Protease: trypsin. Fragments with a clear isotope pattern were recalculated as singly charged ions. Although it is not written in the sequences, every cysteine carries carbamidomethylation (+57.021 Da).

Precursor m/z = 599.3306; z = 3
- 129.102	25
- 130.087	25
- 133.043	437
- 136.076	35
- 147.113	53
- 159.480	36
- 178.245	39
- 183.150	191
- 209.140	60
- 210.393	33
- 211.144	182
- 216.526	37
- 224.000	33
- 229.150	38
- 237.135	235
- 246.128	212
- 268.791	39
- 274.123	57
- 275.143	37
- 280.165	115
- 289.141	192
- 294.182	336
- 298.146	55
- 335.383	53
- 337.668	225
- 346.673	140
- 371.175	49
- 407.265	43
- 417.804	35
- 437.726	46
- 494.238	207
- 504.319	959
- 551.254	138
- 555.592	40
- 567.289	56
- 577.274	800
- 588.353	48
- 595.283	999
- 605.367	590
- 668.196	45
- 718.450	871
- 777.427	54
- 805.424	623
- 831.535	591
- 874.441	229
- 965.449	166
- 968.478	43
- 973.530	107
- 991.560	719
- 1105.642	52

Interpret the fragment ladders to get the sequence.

For precursor m/z 599.3306 and charge 3+: neutral mass 1794.970 Da.

We read the y series from the C-terminus, starting from water plus a proton (19.018):
y1 147.113: +128.095 = K
y2 294.182: +147.069 = F
y3 407.265: +113.083 = L/I
y4 504.319: +97.054 = P
y5 605.367: +101.048 = T
y6 718.450: +113.083 = L/I
y7 831.535: +113.085 = L/I
y8 991.560: +160.025 = C(+57.02)
Last y -> MH+ (whole peptide): 804.42 = a gap of unknown composition

The b series is read from the N-terminus and starts from a proton (1.007):
b2 237.135: +236.128 = a gap (could be H + V, in either order)
b4 494.238: +257.103 = a gap (could be A + W, or C(+57.02) + P, or E + Q, in either order)
b5 595.283: +101.045 = T
b7 805.424: +210.141 = a gap (could be L/I + P, in either order)
b8 965.449: +160.025 = C(+57.02)

Sequence with mass gaps: <gap 236.128><gap 257.103>T<gap 210.141>CLLTPLFK. L = Leu or Ile.

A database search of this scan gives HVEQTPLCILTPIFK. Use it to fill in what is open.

Gap 236.128 -> HV (236.127)
Gap 257.103 -> EQ (257.101)
Gap 210.141 -> PL (210.137)
Whole peptide: calculated 1794.970 Da, measured 1794.970.

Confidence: 0.99
Ions assigned: 129.102 is y1-H2O+; 130.087 is y1-NH3+; 133.043 is immonium C(cam); 147.113 is y1+; 183.150 is internal-PL-CO; 209.140 is a2+; 211.144 is internal-PL; 237.135 is b2+; 246.128 is internal-LC-CO; 274.123 is internal-LC; 289.141 is b5-H2O++; 294.182 is y2+; 298.146 is b5++; 337.668 is b6-H2O++; 346.673 is b6++; 371.175 is internal-PLC; 407.265 is y3+; 494.238 is b4+; 504.319 is y4+; 567.289 is a5+; 577.274 is b5-H2O+; 595.283 is b5+; 605.367 is y5+; 718.450 is y6+; 777.427 is a7+; 805.424 is b7+; 831.535 is y7+; 965.449 is b8+; 991.560 is y8+